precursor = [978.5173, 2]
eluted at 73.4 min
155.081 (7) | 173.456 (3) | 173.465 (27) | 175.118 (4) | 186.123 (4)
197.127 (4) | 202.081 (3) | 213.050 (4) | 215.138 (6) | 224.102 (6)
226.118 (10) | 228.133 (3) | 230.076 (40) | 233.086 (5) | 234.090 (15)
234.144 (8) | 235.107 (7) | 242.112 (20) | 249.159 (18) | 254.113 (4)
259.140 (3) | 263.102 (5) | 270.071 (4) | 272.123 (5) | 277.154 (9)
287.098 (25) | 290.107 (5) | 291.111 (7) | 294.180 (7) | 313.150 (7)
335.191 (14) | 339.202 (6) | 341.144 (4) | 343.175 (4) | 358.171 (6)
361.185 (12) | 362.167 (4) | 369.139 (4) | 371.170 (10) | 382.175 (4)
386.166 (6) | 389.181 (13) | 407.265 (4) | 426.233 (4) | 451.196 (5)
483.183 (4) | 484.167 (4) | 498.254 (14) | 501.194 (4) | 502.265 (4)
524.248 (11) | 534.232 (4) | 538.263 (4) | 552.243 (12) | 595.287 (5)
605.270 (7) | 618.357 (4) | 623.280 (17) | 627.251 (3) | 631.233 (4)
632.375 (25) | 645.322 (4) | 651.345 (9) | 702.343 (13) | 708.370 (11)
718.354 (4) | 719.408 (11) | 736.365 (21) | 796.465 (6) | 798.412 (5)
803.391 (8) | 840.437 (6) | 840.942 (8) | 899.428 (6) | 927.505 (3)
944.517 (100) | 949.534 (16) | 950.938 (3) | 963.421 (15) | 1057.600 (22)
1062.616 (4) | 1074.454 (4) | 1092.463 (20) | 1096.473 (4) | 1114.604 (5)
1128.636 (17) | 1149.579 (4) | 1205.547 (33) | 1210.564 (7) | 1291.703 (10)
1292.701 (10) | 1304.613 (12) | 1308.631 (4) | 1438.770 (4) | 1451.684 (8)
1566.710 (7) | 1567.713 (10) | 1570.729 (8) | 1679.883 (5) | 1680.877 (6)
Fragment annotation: y(8) at 944.517, y(5) at 632.375, y(9) at 1057.600, int PGS at 242.112, a(2) at 249.159, y(10) at 1128.636, int PGSFYA at 623.280, int PGSF at 389.181, int PGSFY at 552.243, y(6) at 719.408, y(11) isotope at 1292.701, y(11) at 1291.703, b(2) at 277.154, int PQSPQL at 651.345, y(15)²⁺ isotope at 840.942, int PQS at 313.150, y(2) at 294.180, b(8) at 899.428, int LPQ at 339.202, y(15)²⁺ at 840.437, y(15) isotope at 1680.877, int PGS-H2O at 224.102, y(15) at 1679.883, y(3) at 407.265, int FYA at 382.175, y(12) at 1438.770, int PQSPQ at 538.263, int LPQS at 426.233, b(2)-H2O at 259.140
Best hit: IYPGSFYALPQSPQLFK
Probability correct: 99%
Modified residues: none | Chemical formula: C96H138N20O24 | Theoretical neutral mass: 1955.0193 Da | Error: +0.4 ppm | Share of listed intensity explained: 39% | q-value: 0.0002 | Order not fixed by the main ion series: I1-Y2, P3-S5, P10-Q11, P13-Q14, F16-K17

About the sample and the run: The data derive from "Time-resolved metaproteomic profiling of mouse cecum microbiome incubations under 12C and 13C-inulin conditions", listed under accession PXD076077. Digestion of the proteins employed trypsin. Fragmentation: HCD; instrument: Orbitrap Fusion.